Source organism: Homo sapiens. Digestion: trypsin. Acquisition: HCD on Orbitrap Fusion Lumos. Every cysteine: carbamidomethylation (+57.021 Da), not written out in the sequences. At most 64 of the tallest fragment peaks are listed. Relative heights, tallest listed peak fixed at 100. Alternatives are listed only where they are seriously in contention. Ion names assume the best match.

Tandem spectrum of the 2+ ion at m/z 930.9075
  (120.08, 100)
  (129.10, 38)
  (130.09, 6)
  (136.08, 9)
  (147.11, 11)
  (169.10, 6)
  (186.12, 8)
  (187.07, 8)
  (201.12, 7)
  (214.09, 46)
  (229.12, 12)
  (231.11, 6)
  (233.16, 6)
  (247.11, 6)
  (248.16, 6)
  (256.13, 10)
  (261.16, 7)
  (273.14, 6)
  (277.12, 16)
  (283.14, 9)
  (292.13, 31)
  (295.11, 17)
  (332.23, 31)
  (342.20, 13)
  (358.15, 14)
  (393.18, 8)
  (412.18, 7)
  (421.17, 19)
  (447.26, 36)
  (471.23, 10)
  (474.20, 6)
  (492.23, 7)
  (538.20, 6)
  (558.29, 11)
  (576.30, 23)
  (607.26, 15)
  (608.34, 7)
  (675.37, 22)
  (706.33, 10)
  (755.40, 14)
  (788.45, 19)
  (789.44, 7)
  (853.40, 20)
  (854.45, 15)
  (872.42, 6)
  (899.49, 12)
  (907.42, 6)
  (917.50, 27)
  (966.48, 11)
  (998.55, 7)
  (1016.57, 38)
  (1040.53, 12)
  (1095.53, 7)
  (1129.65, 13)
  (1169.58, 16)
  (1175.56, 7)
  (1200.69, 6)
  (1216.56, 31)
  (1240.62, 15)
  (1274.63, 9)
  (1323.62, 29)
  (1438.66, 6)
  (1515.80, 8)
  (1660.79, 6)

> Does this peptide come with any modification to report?
Yes, the following: oxidation on M2.

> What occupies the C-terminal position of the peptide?
Lysine, i.e. K.

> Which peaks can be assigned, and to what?
120.08 is F immonium | 129.10 is y1-H2O | 130.09 is y1-NH3 | 147.11 is y1 | 231.11 is b2-CH4SO | 248.16 is y2 | 295.11 is b2 | 358.15 is int(PME) | 474.20 is b4-CH4SO | 492.23 is y4 | 538.20 is b4 | 607.26 is y5 | 706.33 is y6 | 853.40 is y7 | 966.48 is y8 | 1095.53 is y9 | 1323.62 is y11 | 1438.66 is y12

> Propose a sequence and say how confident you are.
FM(ox)QDPMEIFVDDETK
Certainty: 99%

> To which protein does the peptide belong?
Spliceosome RNA helicase DDX39B (DDX39B, Q13838), residues 242 to 256.

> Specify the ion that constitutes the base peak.
What appears at m/z 120.08 is F immonium, namely the immonium ion of phenylalanine.